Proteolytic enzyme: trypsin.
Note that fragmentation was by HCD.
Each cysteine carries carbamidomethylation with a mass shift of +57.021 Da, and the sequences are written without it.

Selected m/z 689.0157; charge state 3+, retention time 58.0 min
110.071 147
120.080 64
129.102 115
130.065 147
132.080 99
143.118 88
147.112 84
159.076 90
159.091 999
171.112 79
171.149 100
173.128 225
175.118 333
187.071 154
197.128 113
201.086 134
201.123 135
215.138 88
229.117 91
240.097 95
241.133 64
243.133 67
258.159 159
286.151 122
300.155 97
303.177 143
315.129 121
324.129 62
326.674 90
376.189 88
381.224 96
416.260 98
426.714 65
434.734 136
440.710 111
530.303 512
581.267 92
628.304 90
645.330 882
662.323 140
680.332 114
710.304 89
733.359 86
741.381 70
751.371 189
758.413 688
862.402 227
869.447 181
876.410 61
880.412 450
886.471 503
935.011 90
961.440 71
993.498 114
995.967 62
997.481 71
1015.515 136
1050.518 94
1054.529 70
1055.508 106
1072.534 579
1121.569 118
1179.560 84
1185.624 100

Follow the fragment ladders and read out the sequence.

In neutral form, the 3+ precursor at m/z 689.0157 has a mass of 2064.025 Da.

y ions: C-terminus first, starting mass water plus a proton (19.018):
y1 175.118: +156.100 = R
y2 303.177: +128.059 = Q
y3 416.260: +113.083 = L/I
y4 530.303: +114.043 = N
y5 645.330: +115.027 = D
y6 758.413: +113.083 = L/I
y7 886.471: +128.058 = Q
y8 1015.515: +129.044 = E
y9 1072.534: +57.019 = G
y10 1185.624: +113.090 = L/I
From the last y ion to the intact peptide (MH+): 879.41 = a gap that this step does not resolve

The b ladder begins at 1.007 (a proton) and is read from the N-terminus:
b? 171.112: +170.105 = perhaps A + V, or G + L/I (order unknown)
b? 581.267: +410.155 = a gap that this step does not resolve
b? 680.332: +99.065 = V
b? 751.371: +71.039 = A
b? 880.412: +129.041 = E
b? 993.498: +113.086 = L/I
b? 1050.518: +57.020 = G
b? 1179.560: +129.042 = E

From these steps alone: <gap 170.105><gap 410.155>VAELGEQLDNLQR. Mass does not tell L from I, so L stands for either.

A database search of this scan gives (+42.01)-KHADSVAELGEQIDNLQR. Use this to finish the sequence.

170.105 = (+42.01)-K (calculated 170.106)
410.155 = HADS (calculated 410.155)
The whole peptide comes to 2064.024 Da, against 2064.025 measured.

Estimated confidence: 99%
Ions assigned:
645.33 → y5
758.41 → y6
1072.53 → y9
530.30 → y4
886.47 → y7
880.41 → b8
175.12 → y1
862.40 → b8-18
751.37 → b7
869.45 → y7-17
187.07 → int. AD
110.07 → Imm-H
303.18 → y2
662.32 → b6-18
1015.52 → y8
434.73 → y7-18^2+
201.12 → int. ID-28
201.09 → int. AE
286.15 → y2-17
315.13 → int. GEQ
993.50 → b9
680.33 → b6
440.71 → b8^2+
1055.51 → y9-17
1185.62 → y10
416.26 → y3
300.16 → int. VAE
1050.52 → b10
581.27 → b5
229.12 → int. ID
159.08 → int. AD-28
628.30 → y5-17
215.14 → int. EL-28
376.19 → b7^2+
143.12 → a1
733.36 → b7-18
1179.56 → b11
171.11 → b1
741.38 → y6-17
1054.53 → y9-18
243.13 → int. EL
324.13 → int. HAD